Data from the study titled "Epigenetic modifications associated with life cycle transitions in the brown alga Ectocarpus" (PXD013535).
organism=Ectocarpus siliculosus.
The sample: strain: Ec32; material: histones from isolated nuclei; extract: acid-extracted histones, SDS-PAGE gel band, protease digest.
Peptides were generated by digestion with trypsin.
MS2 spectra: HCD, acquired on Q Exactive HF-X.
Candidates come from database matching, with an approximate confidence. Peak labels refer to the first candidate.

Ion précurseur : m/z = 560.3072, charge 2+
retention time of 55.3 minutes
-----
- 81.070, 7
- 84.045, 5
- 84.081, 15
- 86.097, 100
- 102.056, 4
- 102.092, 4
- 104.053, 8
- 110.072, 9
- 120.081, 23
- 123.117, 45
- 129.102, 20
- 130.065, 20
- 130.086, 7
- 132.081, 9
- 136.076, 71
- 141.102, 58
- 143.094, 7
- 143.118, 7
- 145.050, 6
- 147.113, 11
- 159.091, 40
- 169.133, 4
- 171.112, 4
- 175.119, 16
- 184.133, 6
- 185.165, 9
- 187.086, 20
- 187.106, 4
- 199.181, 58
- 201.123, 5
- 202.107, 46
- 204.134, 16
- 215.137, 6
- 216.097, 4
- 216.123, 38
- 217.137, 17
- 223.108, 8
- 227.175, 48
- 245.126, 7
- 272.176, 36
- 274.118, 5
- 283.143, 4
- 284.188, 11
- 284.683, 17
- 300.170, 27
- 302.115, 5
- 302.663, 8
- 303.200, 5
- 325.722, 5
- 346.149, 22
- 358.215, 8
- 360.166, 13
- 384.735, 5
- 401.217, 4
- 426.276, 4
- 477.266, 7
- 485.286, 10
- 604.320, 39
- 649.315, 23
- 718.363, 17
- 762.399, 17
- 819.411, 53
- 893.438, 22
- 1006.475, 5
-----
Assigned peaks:
- 147.113: y1
- 204.134: y2
- 303.200: y3
- 477.266: y5
- 649.315: y7
- 762.399: y8
- 893.438: y9
- 227.175: b2
- 358.215: b3
- 129.102: y1-H2O
- 130.086: y1-NH3
- 187.106: y2-NH3
- 199.181: a2
- 84.081: immonium K-NH3
- 86.097: immonium L/I
- 104.053: immonium M
Top hit: ILMIGDSSVGK
ID confidence: secure
Monoisotopic mass: 1118.6005 Da; Bond coverage: 7 of 10; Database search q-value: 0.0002; From protein: Rab8D, RAB family GTPase (Rab8D, D7FJP9); Location: 22-32; Taxon: Ectocarpus siliculosus; Observed mass: 1118.600 Da; Stretches of unproven order: G5-D6
Probably mixed in: LWTNPANFR, 2+, precursor 559.79. Ions: y1 175.119, b2 300.170, b3 401.217, y5 604.320, y6 718.363, y7 819.411